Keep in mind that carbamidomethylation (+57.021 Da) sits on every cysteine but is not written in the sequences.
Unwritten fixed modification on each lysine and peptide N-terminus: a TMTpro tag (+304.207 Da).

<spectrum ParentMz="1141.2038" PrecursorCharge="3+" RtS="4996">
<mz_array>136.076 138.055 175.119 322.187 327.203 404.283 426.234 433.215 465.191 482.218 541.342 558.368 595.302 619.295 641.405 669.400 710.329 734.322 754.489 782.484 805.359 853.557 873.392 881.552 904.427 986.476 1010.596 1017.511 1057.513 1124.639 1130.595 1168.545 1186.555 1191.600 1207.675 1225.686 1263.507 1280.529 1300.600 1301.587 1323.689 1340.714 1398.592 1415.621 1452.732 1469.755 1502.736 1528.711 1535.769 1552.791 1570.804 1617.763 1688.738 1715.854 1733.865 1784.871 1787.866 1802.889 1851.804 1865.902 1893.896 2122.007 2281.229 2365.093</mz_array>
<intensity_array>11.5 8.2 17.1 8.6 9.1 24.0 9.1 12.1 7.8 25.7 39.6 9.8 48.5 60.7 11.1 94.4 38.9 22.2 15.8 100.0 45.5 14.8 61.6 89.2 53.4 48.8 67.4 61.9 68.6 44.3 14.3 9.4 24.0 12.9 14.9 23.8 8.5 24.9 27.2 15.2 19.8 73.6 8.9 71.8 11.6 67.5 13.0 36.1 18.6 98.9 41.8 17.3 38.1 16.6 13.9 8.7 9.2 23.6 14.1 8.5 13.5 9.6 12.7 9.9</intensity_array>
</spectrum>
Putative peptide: VHQLVENTDETYCIDNEALYDICFR 0.99
Formula: C142[13C]7H226N36[15N]2O50S2
Calculated monoisotopic mass: 3420.5927 Da
Precursor mass error: -0.9 ppm
Share of listed intensity explained: 76%
Bond coverage: 24 of 24
Observed mass: 3420.590 Da
Order not fixed by the main ion series: none
Peak annotations: 175.119 y1 | 322.187 y2 | 482.218 y3 | 595.302 y4 | 710.329 y5 | 873.392 y6 | 986.476 y7 | 1057.513 y8 | 1186.555 y9 | 1300.600 y10 | 1415.621 y11 | 1528.711 y12 | 1688.738 y13 | 1851.804 y14 | 404.283 b1 | 541.342 b2 | 669.400 b3 | 782.484 b4 | 881.552 b5 | 1010.596 b6 | 1124.639 b7 | 1225.686 b8 | 1340.714 b9 | 1469.755 b10 | 1570.804 b11 | 1733.865 b12 | 1893.896 b13 | 2122.007 b15 | 2365.093 b17 | 465.191 y3-NH3 | 1168.545 y9-H2O | 1398.592 y11-NH3 | 1207.675 b8-H2O | 1323.689 b9-NH3 | 1452.732 b10-NH3 | 1552.791 b11-H2O | 1715.854 b12-H2O | 641.405 a3 | 754.489 a4 | 853.557 a5 | 1865.902 a13 | 136.076 immonium Y

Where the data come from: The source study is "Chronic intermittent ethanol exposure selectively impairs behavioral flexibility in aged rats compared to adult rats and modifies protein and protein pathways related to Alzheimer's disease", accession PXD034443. The sample comes from Rattus norvegicus. Sample conditions: material: hippocampus; time: aged (70 weeks old at start); tmt mix: ethanol gavage and water gavage rats; fraction: 16. Digestion: trypsin. Instrument | Q Exactive HF.